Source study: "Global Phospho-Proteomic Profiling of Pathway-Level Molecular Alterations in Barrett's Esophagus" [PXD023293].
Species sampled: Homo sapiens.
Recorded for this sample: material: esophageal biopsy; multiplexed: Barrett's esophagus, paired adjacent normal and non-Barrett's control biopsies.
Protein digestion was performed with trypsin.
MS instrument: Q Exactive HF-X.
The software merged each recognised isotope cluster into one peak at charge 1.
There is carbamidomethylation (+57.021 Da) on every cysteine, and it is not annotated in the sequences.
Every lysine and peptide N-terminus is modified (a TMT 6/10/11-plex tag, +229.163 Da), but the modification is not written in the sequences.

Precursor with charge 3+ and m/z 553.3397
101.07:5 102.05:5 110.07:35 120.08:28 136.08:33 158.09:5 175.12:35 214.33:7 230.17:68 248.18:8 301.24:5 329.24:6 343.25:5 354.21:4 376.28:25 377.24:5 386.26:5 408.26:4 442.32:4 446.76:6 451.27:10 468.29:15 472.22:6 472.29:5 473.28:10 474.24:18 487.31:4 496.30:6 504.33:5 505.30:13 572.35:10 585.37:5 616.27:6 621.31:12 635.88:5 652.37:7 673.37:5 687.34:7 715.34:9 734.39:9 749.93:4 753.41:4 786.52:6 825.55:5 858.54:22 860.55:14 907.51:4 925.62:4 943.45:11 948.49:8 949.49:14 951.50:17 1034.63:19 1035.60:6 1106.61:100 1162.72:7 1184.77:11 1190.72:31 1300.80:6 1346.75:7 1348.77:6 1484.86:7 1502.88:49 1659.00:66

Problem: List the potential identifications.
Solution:
1. EDFIVKPPVR (almost certain)

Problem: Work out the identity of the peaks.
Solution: 102.05 -> imm. E, 120.08 -> imm. F, 158.09 -> y1-NH3, 175.12 -> y1, 230.17 -> intact tag, 354.21 -> y3-NH3, 451.27 -> y4-NH3, 468.29 -> y4, 474.24 -> b2, 621.31 -> b3, 635.88 -> b7-NH3^2+, 734.39 -> b4, 825.55 -> y5, 1162.72 -> a6, 1184.77 -> y8, 1190.72 -> b6

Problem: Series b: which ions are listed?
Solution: b2, b3, b4 and b6.

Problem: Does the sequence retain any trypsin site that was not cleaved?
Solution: There are none.

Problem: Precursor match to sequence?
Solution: Calculated m/z 553.3396 implies an error of +0.2 ppm.